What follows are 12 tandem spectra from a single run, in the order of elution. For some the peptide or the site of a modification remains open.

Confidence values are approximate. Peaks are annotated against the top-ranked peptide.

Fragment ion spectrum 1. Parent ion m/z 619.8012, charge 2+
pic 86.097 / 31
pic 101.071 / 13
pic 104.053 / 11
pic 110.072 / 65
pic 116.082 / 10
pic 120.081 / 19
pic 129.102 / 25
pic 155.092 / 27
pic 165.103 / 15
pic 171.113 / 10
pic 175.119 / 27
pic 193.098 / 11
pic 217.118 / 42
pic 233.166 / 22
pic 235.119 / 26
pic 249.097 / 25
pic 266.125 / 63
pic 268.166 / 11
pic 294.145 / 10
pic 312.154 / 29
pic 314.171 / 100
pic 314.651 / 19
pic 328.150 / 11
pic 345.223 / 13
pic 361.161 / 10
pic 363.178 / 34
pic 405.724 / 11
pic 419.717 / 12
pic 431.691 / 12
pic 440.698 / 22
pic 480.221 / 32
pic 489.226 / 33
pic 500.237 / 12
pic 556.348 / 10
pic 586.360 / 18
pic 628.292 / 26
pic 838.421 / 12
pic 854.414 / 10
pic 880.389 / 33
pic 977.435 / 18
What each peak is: no ion series assigned
Hits: no peptide assigned

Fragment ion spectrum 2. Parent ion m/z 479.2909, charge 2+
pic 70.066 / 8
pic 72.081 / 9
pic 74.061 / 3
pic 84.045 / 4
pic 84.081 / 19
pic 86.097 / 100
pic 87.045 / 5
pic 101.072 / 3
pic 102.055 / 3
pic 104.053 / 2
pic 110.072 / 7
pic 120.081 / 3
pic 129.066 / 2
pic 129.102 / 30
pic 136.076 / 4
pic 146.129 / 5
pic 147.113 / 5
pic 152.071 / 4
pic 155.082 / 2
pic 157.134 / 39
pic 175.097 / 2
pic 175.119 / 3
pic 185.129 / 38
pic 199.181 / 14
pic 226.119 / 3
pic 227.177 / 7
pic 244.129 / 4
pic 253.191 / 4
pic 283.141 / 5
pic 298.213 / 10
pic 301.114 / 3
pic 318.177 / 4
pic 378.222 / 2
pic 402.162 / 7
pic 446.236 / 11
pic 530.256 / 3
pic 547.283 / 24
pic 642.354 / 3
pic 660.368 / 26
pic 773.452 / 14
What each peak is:
- 147.11: y1
- 660.37: y8
- 773.45: y9
- 185.13: b2
- 298.21: b3
- 129.10: y1-H2O
- 244.13: y6-NH3^2
- 642.35: y8-H2O
- 378.22: y9-H2O^2
- 157.13: a2
- 101.07: GA-CO internal
- 129.07: GA internal
- 72.08: imm V
- 74.06: imm T
- 84.08: imm K-NH3
- 86.10: imm L/I
Hits:
1. IALVGATGAGK - 40%
2. other - 60%

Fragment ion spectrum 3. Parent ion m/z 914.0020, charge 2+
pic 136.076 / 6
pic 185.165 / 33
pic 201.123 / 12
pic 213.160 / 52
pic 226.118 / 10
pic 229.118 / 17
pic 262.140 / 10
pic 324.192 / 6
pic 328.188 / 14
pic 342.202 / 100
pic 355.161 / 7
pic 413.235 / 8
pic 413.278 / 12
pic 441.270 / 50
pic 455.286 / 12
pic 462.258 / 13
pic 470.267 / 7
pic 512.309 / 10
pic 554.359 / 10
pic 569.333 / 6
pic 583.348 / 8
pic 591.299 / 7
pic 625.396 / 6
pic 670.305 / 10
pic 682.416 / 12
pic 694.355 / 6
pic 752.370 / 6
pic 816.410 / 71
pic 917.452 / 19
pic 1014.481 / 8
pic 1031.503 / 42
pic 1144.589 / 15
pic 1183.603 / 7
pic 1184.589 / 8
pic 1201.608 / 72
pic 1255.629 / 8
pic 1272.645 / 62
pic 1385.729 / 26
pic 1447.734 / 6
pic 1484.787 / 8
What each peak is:
- 262.14: y2
- 462.26: y4
- 591.30: y5
- 816.41: y7
- 917.45: y8
- 1031.50: y9
- 1144.59: y10
- 1201.61: y11
- 1272.65: y12
- 1385.73: y13
- 1484.79: y14
- 213.16: b2
- 342.20: b3
- 441.27: b4
- 554.36: b5
- 625.40: b6
- 682.42: b7
- 1014.48: y9-NH3
- 1183.60: y11-H2O
- 1184.59: y11-NH3
- 1255.63: y12-NH3
- 324.19: b3-H2O
- 185.17: a2
- 413.28: a4
- 201.12: TV internal
- 226.12: PQ internal
- 229.12: VE internal
- 328.19: VEV internal
- 355.16: PQE internal
- 670.31: PQETVD internal
Hits:
1. LVEVIAGINTPQETVDK picked at isotope +1 - 90%

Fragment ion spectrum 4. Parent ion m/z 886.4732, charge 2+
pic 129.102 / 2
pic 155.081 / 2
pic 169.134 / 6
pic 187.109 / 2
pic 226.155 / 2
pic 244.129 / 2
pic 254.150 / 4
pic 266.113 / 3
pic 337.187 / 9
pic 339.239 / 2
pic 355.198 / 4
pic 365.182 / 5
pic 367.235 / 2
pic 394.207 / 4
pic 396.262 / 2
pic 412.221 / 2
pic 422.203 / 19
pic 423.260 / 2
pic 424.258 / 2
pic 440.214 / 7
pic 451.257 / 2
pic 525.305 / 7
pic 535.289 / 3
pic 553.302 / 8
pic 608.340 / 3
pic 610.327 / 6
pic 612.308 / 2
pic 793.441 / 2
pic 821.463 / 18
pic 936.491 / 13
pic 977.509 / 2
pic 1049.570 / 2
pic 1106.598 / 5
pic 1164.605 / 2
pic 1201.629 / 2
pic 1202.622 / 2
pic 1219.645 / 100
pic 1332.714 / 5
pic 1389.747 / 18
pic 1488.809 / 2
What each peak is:
- 1389.75: y11
- 1488.81: y12
- 793.44: y13^2
- 610.33: b6
- 129.10: y1-H2O
- 266.11: b3-H2O
- 365.18: b4-H2O
Hits:
1. GEPVQVHYTSGKWRK - 75%
2. other - 25%

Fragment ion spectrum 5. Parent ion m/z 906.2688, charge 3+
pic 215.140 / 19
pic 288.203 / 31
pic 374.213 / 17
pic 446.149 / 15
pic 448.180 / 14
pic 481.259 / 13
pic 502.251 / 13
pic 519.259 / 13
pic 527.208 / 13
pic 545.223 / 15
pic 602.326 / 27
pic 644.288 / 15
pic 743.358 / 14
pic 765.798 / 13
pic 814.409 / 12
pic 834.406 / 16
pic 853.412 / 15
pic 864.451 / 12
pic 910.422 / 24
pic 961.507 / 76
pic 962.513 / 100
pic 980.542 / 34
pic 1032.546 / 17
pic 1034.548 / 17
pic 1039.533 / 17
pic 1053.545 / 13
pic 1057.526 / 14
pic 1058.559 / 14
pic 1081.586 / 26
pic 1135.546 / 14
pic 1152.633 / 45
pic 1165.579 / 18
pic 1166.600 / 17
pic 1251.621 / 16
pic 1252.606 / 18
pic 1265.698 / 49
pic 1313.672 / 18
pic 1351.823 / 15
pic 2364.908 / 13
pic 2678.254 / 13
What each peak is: no ion series assigned
Hits: not identified
Some peaks fit a peptide that may have been co-isolated: SGDADVVVAGGC(cam)ENMSMAPYVLDQAR (3+, m/z 904.74): y3 374.21, b5 446.15, b6 545.22, y5 602.33, b7 644.29, b8 743.36, y7 864.45, y8 961.51, y9 1032.55

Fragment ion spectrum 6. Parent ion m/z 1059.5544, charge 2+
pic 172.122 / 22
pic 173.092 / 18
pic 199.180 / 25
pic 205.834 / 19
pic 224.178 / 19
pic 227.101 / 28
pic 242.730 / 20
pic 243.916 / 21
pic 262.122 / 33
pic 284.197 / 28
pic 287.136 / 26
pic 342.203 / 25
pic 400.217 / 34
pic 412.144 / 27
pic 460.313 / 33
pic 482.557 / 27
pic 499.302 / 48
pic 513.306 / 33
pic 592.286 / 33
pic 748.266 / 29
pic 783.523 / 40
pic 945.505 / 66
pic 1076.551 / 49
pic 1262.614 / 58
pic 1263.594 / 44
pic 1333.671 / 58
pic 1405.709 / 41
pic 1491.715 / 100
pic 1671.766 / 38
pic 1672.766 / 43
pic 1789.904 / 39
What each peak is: no ion series assigned
Hits: unassigned

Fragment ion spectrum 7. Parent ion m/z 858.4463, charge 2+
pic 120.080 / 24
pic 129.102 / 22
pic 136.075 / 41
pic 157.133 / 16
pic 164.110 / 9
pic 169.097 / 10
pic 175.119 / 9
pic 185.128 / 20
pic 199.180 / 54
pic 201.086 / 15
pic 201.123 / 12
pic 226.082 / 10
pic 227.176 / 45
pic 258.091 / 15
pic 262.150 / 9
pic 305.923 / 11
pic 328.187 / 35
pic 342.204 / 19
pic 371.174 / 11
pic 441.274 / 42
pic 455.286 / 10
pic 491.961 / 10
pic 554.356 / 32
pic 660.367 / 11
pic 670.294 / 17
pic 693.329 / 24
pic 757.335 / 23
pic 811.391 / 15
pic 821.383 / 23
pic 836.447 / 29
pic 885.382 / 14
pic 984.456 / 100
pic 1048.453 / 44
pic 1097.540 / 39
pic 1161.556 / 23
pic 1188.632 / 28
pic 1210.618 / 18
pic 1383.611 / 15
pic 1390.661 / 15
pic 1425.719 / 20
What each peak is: no ion series assigned
Hits: unidentified

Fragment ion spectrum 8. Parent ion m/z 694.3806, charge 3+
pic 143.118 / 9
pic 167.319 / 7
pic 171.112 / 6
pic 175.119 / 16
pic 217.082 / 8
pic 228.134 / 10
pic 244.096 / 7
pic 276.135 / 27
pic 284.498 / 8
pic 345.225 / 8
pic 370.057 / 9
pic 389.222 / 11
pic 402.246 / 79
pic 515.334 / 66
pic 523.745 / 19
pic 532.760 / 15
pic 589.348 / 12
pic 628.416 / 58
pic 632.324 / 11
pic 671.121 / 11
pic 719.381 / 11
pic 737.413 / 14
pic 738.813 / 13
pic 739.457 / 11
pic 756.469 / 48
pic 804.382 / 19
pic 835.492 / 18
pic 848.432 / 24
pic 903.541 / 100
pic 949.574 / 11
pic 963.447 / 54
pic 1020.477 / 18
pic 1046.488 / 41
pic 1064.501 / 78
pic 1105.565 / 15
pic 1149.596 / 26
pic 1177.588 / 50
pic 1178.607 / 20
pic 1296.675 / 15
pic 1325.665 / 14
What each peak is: no ion series assigned
Hits: no peptide assigned

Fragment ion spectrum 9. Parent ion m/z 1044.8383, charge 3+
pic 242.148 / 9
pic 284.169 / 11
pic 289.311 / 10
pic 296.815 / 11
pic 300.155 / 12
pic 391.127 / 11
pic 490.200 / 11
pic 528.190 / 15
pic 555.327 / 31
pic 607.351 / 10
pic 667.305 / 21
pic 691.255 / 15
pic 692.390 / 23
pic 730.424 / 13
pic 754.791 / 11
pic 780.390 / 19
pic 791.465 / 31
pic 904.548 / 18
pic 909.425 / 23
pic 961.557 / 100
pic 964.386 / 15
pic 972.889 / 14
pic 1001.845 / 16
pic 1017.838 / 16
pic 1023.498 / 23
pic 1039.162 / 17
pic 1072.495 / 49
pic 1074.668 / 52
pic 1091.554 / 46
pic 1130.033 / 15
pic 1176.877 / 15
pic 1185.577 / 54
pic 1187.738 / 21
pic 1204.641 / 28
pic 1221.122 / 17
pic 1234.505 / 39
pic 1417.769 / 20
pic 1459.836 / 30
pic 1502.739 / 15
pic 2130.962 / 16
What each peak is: no ion series assigned
Hits: no confident match

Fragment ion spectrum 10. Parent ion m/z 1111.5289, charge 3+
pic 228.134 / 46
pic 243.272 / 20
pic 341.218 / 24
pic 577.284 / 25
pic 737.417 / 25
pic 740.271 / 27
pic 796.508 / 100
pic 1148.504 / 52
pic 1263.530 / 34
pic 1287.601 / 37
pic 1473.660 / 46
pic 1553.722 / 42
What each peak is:
- 577.28: y4
- 1148.50: y10
- 1263.53: y11
- 228.13: b2
- 341.22: b3
Hits:
1. QVITAADVDAVIHC(cam)AAYTAVDAAEDNAELC(cam)R - 60%
2. other - 40%

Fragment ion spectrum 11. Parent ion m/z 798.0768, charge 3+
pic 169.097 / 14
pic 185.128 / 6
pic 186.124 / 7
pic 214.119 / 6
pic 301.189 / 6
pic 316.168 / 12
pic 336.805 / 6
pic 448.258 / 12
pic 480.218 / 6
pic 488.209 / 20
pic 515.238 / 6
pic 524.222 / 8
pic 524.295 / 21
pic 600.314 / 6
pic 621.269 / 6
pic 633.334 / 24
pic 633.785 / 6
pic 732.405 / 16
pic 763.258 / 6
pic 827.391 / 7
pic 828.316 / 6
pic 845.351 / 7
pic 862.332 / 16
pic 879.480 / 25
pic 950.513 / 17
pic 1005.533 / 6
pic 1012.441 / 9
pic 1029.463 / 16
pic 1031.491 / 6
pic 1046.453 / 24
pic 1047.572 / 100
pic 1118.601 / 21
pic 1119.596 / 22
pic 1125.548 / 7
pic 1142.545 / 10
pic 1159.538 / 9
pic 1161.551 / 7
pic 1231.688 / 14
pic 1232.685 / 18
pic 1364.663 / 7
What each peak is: no ion series assigned
Hits: unknown

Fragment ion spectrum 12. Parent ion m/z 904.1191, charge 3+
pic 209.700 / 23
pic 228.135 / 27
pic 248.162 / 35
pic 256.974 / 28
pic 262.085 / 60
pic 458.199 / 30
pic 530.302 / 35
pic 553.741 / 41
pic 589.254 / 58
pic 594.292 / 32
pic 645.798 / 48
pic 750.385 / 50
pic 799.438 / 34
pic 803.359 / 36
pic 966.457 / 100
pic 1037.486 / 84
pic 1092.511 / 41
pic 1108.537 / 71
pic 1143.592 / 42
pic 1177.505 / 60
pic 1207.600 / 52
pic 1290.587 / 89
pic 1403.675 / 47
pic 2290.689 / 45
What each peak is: no ion series assigned
Hits: no confident match

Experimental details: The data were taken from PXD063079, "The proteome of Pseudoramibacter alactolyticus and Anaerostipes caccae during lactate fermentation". The study's record names Anaerostipes caccae and Pseudoramibacter alactolyticus. Sample details: material: cells; time: mid-exponential phase. Proteolysis: trypsin. Fragmentation: HCD; instrument: Q Exactive.